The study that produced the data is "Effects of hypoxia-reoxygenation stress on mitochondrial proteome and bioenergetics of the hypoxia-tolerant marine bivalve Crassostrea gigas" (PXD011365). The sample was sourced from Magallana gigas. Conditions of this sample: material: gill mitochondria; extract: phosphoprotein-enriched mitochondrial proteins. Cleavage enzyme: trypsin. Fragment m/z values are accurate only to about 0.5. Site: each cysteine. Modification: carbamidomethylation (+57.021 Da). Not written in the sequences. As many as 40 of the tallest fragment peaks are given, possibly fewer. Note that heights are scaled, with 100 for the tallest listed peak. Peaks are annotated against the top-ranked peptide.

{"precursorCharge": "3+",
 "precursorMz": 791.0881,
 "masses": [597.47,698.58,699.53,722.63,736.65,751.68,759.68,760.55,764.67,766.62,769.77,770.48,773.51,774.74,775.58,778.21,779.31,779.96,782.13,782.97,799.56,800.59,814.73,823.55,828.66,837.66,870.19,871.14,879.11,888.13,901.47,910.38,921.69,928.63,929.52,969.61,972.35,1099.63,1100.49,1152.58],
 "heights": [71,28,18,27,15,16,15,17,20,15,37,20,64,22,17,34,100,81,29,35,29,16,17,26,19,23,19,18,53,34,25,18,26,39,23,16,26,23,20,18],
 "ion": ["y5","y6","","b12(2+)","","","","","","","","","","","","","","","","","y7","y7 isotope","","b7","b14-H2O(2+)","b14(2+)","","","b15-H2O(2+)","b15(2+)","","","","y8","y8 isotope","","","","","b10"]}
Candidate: KFLEGTFPTMYQETTPIVIR 0.90
Modified residues: none
Monoisotopic mass: 2370.2294 Da
Mass error: +5.5 ppm
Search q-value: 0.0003
Protein's organism: Magallana gigas
Neutral mass: 2370.242 Da